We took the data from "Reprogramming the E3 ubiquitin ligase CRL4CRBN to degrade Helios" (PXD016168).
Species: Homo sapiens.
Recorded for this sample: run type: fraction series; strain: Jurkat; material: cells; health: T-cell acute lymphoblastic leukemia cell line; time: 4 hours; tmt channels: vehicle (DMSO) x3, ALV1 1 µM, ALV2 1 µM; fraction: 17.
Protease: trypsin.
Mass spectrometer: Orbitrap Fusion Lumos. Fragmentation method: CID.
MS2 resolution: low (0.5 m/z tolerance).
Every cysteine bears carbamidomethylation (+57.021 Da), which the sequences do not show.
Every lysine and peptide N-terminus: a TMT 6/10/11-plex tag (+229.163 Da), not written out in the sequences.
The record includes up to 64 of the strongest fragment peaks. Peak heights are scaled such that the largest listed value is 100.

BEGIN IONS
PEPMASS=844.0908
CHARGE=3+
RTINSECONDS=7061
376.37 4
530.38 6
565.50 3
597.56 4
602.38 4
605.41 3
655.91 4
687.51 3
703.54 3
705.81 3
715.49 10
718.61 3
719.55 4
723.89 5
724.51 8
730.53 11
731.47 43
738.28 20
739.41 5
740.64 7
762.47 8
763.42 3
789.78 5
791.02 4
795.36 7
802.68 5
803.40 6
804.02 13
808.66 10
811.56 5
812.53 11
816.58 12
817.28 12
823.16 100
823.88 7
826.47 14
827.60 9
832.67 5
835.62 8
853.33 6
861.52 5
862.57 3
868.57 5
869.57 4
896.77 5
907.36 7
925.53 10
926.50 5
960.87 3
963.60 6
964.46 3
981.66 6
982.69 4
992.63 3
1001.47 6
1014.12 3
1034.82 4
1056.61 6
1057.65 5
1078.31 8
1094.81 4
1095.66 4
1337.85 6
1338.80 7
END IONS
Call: DGQPLAGLIQDHMVSGASM[+15.9949]TTR, probability 0.99
Mods: oxidation on M19
Elemental formula: C102[13C]4H177N30[15N]O36S2
Mass error: -0.5 ppm
Backbone bonds with an ion: 10 of 21
Protein: DNA-directed RNA polymerase I subunit RPA1 (POLR1A, O95602)
Protein's organism: Homo sapiens
Neutral mass: 2529.251 Da
Assigned peaks: 823.16 is y15-H2O++, 738.28 is b12++, 826.47 is y8, 925.53 is y9, 827.60 is y8 M+1, 740.64 is b5, 530.38 is b3, 963.60 is b8-H2O, 1337.85 is b11, 981.66 is b8, 926.50 is y9 M+1, 811.56 is b6, 868.57 is b7, 1094.81 is b9, 982.69 is b8 M+1, 964.46 is b8-H2O M+1